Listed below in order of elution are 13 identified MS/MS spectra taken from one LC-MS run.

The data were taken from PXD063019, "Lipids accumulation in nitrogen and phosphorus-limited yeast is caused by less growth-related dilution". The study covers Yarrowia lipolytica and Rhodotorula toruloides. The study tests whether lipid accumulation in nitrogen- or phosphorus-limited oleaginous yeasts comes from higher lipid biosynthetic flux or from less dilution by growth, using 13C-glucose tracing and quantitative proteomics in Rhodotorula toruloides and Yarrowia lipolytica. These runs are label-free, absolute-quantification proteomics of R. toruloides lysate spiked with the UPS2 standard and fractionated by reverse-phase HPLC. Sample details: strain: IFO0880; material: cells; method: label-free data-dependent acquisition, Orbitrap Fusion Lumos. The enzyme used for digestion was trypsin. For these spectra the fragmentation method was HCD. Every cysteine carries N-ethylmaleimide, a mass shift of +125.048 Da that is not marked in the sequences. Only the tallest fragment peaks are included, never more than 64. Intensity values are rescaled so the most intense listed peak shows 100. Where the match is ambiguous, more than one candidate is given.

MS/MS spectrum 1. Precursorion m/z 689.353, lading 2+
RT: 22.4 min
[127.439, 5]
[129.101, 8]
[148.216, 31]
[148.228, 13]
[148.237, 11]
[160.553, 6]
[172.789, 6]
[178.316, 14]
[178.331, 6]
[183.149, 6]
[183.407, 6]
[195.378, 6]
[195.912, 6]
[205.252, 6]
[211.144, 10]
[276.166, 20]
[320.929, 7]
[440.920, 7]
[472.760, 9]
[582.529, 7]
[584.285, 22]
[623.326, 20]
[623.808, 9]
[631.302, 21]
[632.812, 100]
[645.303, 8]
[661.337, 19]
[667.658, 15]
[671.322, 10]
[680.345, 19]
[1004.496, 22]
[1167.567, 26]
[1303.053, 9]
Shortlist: {"IPYGSTKPEETR": "strong, 90%"}
Mods: none; Chemical formula: C60H96N16O21; Residues whose order the peaks leave open: G4-K7, P8-E10, T11-R12
Matched peaks: {"a2": 183.149, "b2": 211.144, "y2": 276.166, "y10(2+)": 584.285, "y11-H2O(2+)": 623.808, "y5": 631.302, "y11(2+)": 632.812, "p-H2O(2+)": 680.345, "y9": 1004.496, "y10": 1167.567}

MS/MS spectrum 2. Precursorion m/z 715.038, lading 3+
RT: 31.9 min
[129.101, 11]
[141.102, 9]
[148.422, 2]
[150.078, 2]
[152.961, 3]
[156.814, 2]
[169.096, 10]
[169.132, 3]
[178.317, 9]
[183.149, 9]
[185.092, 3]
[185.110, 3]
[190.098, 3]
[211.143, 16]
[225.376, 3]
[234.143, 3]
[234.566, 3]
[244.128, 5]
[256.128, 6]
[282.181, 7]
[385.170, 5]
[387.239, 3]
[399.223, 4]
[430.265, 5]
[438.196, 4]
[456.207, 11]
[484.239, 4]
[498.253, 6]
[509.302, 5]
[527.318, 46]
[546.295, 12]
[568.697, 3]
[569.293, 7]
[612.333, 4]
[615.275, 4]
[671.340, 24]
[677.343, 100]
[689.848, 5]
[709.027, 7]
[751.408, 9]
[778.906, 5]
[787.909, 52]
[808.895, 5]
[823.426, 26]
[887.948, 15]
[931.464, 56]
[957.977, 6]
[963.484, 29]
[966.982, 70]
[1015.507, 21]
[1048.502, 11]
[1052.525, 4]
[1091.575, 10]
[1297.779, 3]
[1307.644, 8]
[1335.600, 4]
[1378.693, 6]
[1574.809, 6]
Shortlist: {"LPASEAPVATDKPDSHPPVSK": "very strong, 99%"}
Mods: none; Chemical formula: C94H151N25O32; Residues whose order the peaks leave open: P7-V8, T10-D11, P13-D14, S15-H16, P18-V19, S20-K21
Matched peaks: {"y1-H2O": 129.101, "internal PA-CO": 141.102, "internal PA": 169.096, "a2": 183.149, "b2": 211.143, "y2": 234.143, "internal DK": 244.128, "internal PAS": 256.128, "b3": 282.181, "internal PASE": 385.170, "y4": 430.265, "internal DKPD": 456.207, "internal PVATD": 484.239, "b5": 498.253, "y5-H2O": 509.302, "y5": 527.318, "y10(2+)": 546.295, "b6": 569.293, "internal PVATDK": 612.333, "y20(3+)": 677.343, "y13(2+)": 689.848, "p-H2O(3+)": 709.027, "y7": 751.408, "y15-H2O(2+)": 778.906, "y15(2+)": 787.909, "b16(2+)": 808.895, "y16(2+)": 823.426, "y17(2+)": 887.948, "y18(2+)": 931.464, "y19-H2O(2+)": 957.977, "y9": 963.484, "y19(2+)": 966.982, "y20(2+)": 1015.507, "b11": 1052.525, "y10": 1091.575, "y12": 1307.644, "y13": 1378.693, "y15": 1574.809}

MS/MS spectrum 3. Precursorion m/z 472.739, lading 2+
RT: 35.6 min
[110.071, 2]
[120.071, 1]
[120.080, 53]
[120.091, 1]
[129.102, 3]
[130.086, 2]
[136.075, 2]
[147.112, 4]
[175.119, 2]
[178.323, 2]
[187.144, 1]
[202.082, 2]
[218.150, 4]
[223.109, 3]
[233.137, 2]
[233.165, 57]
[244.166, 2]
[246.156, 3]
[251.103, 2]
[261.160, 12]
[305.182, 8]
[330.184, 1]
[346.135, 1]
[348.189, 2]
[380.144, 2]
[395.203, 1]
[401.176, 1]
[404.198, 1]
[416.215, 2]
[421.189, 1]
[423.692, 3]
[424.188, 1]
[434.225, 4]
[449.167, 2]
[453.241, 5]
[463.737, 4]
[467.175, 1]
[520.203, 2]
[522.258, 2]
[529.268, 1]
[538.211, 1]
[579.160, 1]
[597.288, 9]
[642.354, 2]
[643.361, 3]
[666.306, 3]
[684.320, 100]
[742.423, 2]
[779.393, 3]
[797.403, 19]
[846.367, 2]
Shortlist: {"FLSYESAK": "very strong, 99%"}
Mods: none; Chemical formula: C44H65N9O14; Residues whose order the peaks leave open: none
Matched peaks: {"F immonium": 120.080, "y1-H2O": 129.102, "y1-NH3": 130.086, "Y immonium": 136.075, "y1": 147.112, "y2": 218.150, "internal SY-CO": 223.109, "a2": 233.165, "internal SY": 251.103, "b2": 261.160, "y3": 305.182, "b3-H2O": 330.184, "b3": 348.189, "internal SYE": 380.144, "y4-H2O": 416.215, "y4": 434.225, "p-H2O(2+)": 463.737, "internal SYES": 467.175, "y5": 597.288, "y6-H2O": 666.306, "y6": 684.320, "y7-H2O": 779.393, "y7": 797.403}

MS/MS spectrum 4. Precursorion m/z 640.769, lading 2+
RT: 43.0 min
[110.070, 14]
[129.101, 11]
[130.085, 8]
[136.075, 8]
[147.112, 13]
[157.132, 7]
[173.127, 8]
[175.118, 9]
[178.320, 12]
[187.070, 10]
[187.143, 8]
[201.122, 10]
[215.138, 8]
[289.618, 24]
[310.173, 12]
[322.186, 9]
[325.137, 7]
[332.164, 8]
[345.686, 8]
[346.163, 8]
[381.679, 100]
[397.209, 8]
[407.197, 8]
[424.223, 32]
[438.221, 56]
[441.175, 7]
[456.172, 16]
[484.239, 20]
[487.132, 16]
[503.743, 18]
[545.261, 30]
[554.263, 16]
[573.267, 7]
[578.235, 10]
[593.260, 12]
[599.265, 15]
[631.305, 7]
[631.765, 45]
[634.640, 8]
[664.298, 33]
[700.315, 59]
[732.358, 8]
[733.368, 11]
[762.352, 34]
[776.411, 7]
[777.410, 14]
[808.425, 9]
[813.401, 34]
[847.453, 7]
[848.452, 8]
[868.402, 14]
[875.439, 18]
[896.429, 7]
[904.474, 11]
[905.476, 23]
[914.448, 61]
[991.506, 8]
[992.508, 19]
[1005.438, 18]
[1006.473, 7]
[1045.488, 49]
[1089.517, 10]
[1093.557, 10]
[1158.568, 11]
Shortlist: {"QM(+15.99)CIAADMEK": "strong, 90%"}
Mods: oxidation on M2; Chemical formula: C51H85N13O19S3; Residues whose order the peaks leave open: Q1-M2, C3-I4, A6-D7, M8-E9
Matched peaks: {"y1-H2O": 129.101, "y1-NH3": 130.085, "y1": 147.112, "y3": 407.197, "b3-NH3": 487.132, "y5": 593.260, "p-H2O(2+)": 631.765, "y6": 664.298, "y8": 1005.438}

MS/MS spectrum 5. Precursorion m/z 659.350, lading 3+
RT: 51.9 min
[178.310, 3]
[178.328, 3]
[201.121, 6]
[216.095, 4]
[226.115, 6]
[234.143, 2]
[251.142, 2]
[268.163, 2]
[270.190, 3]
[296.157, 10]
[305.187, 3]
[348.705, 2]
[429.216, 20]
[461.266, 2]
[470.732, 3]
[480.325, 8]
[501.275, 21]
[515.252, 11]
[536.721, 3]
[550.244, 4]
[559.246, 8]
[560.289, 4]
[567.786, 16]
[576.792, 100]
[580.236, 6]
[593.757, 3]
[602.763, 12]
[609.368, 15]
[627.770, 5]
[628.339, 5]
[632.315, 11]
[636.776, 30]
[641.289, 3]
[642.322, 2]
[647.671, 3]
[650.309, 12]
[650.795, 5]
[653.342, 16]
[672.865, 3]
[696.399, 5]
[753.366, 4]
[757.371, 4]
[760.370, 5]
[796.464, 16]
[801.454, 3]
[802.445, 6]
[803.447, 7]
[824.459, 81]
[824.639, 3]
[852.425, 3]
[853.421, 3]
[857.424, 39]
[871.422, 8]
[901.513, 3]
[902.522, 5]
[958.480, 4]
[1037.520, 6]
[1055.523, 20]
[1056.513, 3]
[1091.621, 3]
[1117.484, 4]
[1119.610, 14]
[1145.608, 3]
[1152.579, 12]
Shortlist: {"RLPLESQPPTPQMPATGR": "very strong, 99%"}
Mods: none; Chemical formula: C85H142N26O26S; Residues whose order the peaks leave open: R1-L2, P3-L4, P14-R18
Matched peaks: {"internal SQ": 216.095, "internal QP": 226.115, "y5(2+)": 251.142, "b2": 270.190, "internal PPT": 296.157, "b5(2+)": 305.187, "b6(2+)": 348.705, "y8(2+)": 429.216, "y9-H2O(2+)": 470.732, "b4": 480.325, "y5": 501.275, "y11-H2O(2+)": 567.786, "y11(2+)": 576.792, "b5": 609.368, "y6": 632.315, "p-H2O(3+)": 653.342, "b12(2+)": 672.865, "b6": 696.399, "y7": 760.370, "a7": 796.464, "b7": 824.459, "y8": 857.424, "y9": 958.480, "y10-H2O": 1037.520, "y10": 1055.523, "a10": 1091.621, "b10": 1119.610, "y11": 1152.579}

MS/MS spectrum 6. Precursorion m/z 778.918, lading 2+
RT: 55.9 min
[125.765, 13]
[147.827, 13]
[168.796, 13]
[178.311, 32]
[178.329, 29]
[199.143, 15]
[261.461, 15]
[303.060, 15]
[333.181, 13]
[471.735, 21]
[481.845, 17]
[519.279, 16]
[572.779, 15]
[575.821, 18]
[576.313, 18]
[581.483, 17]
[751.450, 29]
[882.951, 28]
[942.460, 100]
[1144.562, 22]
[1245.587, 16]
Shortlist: {"VVITYDDPHSLGLK": "strong, 90%"}
Mods: none; Chemical formula: C71H113N17O22; Residues whose order the peaks leave open: Y5-D7, P8-K14
Matched peaks: {"b2": 199.143, "y10(2+)": 572.779, "y7": 751.450, "y10": 1144.562, "y11": 1245.587}

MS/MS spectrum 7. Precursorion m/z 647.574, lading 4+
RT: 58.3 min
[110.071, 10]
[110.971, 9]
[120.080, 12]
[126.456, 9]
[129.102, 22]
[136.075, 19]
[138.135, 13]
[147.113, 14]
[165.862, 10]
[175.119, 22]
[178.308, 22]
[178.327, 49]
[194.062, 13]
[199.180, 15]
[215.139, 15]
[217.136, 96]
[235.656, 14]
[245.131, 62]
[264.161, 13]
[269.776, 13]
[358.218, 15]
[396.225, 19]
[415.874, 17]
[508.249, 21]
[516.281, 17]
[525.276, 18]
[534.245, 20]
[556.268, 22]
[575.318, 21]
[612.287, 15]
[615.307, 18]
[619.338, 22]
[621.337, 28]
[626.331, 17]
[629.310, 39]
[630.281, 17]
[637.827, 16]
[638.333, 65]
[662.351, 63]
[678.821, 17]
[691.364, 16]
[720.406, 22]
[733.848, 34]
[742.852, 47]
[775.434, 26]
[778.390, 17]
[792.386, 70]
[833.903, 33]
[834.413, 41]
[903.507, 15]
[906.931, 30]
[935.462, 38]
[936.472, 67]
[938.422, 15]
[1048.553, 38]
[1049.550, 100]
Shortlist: {"M(+15.99)RGEEASIEHLSQVTQLSTGEIR": "strong, 90%"}
Mods: oxidation on M1; Chemical formula: C106H179N33O40S; Residues whose order the peaks leave open: M1-E4, E5-S12, T19-I22
Matched peaks: {"H immonium": 110.071, "y1": 175.119, "y5": 575.318, "y6": 662.351, "b12(2+)": 678.821, "b13-H2O(2+)": 733.848, "b13(2+)": 742.852, "y7": 775.434, "b14(2+)": 792.386, "b15-H2O(2+)": 833.903, "b15-H2O(2+) iso1": 834.413, "y8": 903.507, "b16(2+)": 906.931, "y19(2+)": 1049.550}

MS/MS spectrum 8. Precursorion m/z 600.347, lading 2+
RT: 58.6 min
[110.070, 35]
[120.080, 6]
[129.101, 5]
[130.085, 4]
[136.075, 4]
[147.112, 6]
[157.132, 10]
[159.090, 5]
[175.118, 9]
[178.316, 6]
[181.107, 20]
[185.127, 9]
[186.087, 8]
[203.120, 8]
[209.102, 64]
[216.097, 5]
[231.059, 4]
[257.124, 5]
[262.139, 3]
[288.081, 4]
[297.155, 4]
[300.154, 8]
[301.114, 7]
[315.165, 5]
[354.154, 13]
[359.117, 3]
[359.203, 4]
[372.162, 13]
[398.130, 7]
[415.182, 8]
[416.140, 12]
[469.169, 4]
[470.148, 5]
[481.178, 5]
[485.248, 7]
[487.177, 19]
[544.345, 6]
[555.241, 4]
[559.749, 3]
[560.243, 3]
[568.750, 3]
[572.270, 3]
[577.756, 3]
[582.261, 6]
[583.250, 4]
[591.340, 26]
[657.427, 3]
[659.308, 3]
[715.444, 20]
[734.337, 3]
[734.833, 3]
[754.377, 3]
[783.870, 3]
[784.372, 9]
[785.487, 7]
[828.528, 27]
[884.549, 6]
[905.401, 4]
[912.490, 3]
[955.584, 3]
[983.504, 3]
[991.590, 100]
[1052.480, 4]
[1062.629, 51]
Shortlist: {"HAYLSNLLIR": "very strong, 99%"}
Mods: none; Chemical formula: C55H90N16O14; Residues whose order the peaks leave open: S5-L8
Matched peaks: {"H immonium": 110.070, "Y immonium": 136.075, "y1": 175.118, "a2": 181.107, "b2": 209.102, "internal LSN-H2O": 297.155, "internal LSN": 315.165, "b3-H2O": 354.154, "b3": 372.162, "b4": 485.248, "p-H2O(2+)": 591.340, "y6": 715.444, "y7": 828.528, "b8": 912.490, "y8": 991.590, "y9": 1062.629}

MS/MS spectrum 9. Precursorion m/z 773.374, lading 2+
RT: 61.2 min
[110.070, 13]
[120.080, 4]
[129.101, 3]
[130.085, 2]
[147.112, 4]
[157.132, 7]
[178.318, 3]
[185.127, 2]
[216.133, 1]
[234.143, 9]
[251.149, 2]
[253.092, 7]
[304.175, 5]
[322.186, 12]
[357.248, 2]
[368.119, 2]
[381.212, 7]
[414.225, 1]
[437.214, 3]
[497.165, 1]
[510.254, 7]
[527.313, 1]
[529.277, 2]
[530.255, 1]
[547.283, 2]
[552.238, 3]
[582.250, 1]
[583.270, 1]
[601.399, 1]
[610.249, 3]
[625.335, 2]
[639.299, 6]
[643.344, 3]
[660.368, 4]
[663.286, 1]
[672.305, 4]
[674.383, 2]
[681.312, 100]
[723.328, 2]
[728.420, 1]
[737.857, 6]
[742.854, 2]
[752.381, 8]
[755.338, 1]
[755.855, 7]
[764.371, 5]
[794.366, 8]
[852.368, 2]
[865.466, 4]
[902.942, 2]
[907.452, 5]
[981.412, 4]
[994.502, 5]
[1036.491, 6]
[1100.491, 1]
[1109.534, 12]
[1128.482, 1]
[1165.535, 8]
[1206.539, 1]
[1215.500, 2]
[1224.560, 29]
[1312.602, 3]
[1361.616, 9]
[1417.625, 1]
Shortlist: {"AIHDDEILEEFSK": "very strong, 99%"}
Mods: none; Chemical formula: C68H104N16O25; Residues whose order the peaks leave open: none
Matched peaks: {"H immonium": 110.070, "F immonium": 120.080, "y1-H2O": 129.101, "y1-NH3": 130.085, "y1": 147.112, "a2": 157.132, "b2": 185.127, "y2-H2O": 216.133, "y2": 234.143, "internal IH": 251.149, "internal HD": 253.092, "b3-H2O": 304.175, "b3": 322.186, "internal HDD": 368.119, "y3": 381.212, "b4": 437.214, "internal HDDE": 497.165, "y4": 510.254, "b5": 552.238, "b10(2+)": 583.270, "y5": 639.299, "y11-H2O(2+)": 672.305, "y11(2+)": 681.312, "y12(2+)": 737.857, "y6": 752.381, "p-H2O(2+)": 764.371, "b7": 794.366, "y7": 865.466, "b8": 907.452, "y8": 994.502, "b9": 1036.491, "y9": 1109.534, "b10": 1165.535, "y10-H2O": 1206.539, "y10": 1224.560, "b11": 1312.602, "y11": 1361.616}

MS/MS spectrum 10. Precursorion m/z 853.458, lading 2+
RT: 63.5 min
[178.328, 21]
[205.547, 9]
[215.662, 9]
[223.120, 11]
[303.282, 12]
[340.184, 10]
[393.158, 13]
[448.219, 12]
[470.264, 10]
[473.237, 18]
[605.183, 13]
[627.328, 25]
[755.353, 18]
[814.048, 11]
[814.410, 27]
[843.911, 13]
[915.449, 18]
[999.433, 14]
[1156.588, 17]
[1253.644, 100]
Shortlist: {"EPLLPLQTPSSSSPPR": "strong, 90%"}
Mods: none; Chemical formula: C75H124N20O25; Residues whose order the peaks leave open: E1-L3, L6-Q7, P9-R16
Matched peaks: {"b3": 340.184, "y12(2+)": 627.328, "y8": 814.410, "y9": 915.449, "y11": 1156.588, "y12": 1253.644}

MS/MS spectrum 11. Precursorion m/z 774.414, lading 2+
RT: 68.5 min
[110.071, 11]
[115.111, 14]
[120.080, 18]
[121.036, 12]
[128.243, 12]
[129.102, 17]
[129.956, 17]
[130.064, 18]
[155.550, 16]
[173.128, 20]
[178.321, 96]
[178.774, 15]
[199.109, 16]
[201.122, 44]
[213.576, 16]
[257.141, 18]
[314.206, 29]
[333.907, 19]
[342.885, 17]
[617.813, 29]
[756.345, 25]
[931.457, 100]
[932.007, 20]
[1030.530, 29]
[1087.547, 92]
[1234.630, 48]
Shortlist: {"SLLFGVGLQDYHAK": "strong, 90%"}
Mods: none; Chemical formula: C72H110N18O20; Residues whose order the peaks leave open: S1-L2, G7-K14
Matched peaks: {"H immonium": 110.071, "F immonium": 120.080, "y1-H2O": 129.102, "a2": 173.128, "b2": 201.122, "b3": 314.206, "y11(2+)": 617.813, "y8": 931.457, "y9": 1030.530, "y10": 1087.547, "y11": 1234.630}

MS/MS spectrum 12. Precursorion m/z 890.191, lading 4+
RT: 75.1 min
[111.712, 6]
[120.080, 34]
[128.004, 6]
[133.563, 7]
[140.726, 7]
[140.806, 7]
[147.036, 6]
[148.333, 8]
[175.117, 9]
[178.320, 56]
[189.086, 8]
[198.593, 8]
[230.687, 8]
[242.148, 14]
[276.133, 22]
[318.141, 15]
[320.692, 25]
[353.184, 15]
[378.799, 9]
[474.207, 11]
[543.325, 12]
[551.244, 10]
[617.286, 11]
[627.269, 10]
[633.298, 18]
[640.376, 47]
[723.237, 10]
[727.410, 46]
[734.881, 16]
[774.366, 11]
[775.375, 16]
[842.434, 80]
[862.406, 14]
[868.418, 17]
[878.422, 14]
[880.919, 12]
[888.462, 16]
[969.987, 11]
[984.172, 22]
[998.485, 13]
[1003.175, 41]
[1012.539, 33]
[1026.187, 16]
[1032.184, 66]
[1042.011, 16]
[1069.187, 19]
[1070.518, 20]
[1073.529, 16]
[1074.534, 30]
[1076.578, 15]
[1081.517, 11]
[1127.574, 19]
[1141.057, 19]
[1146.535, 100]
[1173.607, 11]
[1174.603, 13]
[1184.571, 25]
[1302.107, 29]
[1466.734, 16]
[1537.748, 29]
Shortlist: {"TSFQSGPASEDEGLPRPHPLDVLDGIDSPPATVR": "strong, 90%"}
Mods: none; Chemical formula: C154H241N43O54; Residues whose order the peaks leave open: T1-S2, F3-Q4, P7-L14, P15-L23, P30-V33
Matched peaks: {"F immonium": 120.080, "y1": 175.117, "b2": 189.086, "internal FQ": 276.133, "b3-H2O": 318.141, "y6(2+)": 320.692, "internal SPPA": 353.184, "y5": 543.325, "b5": 551.244, "y6": 640.376, "y7": 727.410, "y8": 842.434, "b25(3+)": 868.418, "y28(3+)": 984.172, "y29(3+)": 1003.175, "y10": 1012.539, "y30(3+)": 1032.184, "y20(2+)": 1076.578, "y11": 1127.574, "b25(2+)": 1302.107, "y28-H2O(2+)": 1466.734}

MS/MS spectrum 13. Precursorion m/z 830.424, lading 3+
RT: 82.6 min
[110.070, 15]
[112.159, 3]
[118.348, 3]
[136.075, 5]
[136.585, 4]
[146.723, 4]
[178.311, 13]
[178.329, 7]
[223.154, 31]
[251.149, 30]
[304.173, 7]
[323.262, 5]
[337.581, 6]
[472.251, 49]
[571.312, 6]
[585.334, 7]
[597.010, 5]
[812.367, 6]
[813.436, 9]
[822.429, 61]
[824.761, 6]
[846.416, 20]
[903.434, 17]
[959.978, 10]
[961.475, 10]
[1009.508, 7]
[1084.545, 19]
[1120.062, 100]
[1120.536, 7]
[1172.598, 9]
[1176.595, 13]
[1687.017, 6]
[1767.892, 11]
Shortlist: {"HIAFVYDPDRYWIEIVPNGGK": "strong, 90%"}
Mods: none; Chemical formula: C118H169N29O31; Residues whose order the peaks leave open: F4-V5, Y6-D7, P8-I13, P17-K21
Matched peaks: {"H immonium": 110.070, "Y immonium": 136.075, "a2": 223.154, "b2": 251.149, "b3-H2O": 304.173, "y5": 472.251, "y6": 571.312, "y8": 813.436, "y14(2+)": 822.429, "p-NH3(3+)": 824.761, "b7": 846.416, "b14(2+)": 903.434, "b15(2+)": 959.978, "y16(2+)": 961.475, "b16(2+)": 1009.508, "y18(2+)": 1084.545, "y19(2+)": 1120.062, "y20(2+)": 1176.595}